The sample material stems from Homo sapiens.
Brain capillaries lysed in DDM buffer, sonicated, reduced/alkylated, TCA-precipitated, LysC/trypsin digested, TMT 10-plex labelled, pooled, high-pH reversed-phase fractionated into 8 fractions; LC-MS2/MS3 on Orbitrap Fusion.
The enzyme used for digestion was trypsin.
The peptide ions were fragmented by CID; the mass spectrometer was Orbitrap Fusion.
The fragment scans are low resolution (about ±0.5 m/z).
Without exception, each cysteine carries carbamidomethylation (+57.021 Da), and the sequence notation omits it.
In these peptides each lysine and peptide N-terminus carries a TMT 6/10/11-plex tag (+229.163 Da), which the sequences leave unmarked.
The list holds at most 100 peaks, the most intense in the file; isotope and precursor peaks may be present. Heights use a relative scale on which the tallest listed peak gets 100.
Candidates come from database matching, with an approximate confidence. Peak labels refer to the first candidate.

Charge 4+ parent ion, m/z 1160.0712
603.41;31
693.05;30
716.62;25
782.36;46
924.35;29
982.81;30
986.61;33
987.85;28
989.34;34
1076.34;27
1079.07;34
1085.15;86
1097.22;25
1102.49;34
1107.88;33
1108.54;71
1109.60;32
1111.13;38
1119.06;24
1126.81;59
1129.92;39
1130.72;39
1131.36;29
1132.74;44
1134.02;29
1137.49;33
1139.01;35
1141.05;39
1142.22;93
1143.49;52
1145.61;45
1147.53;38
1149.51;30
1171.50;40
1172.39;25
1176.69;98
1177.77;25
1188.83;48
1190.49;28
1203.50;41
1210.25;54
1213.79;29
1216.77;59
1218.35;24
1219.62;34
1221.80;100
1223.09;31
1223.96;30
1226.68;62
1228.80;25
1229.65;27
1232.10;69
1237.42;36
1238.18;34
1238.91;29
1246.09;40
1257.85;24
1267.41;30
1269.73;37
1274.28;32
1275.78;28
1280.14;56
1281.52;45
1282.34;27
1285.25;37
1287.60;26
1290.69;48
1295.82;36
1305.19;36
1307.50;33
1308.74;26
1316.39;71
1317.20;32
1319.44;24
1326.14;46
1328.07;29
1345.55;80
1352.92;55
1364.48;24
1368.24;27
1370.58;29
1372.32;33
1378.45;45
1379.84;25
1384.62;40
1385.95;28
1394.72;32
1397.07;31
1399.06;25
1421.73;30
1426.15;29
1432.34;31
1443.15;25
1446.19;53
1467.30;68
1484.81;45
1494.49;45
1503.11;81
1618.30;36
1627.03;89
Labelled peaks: 603.41 is y3, 716.62 is y4, 924.35 is y6, 1097.22 is b18²⁺, 1221.80 is y9, 1223.09 is y18²⁺, 1238.91 is b30³⁺, 1384.62 is y10, 1467.30 is y22²⁺
Best hit: LGGIVLPN[Deamidated]DGQCHLENNMYTMSHYYDYPSIAHLVQK (speculative); alternatively LGGIVLPNDGQCHLEN[Deamidated]NMYTMSHYYDYPSIAHLVQK (speculative); alternatively LGGIVLPNDGQ[Deamidated]CHLENNMYTMSHYYDYPSIAHLVQK (speculative); alternatively LGGIVLPNDGQCHLENN[Deamidated]MYTMSHYYDYPSIAHLVQK (speculative)
Neutral mass: 4636.256 Da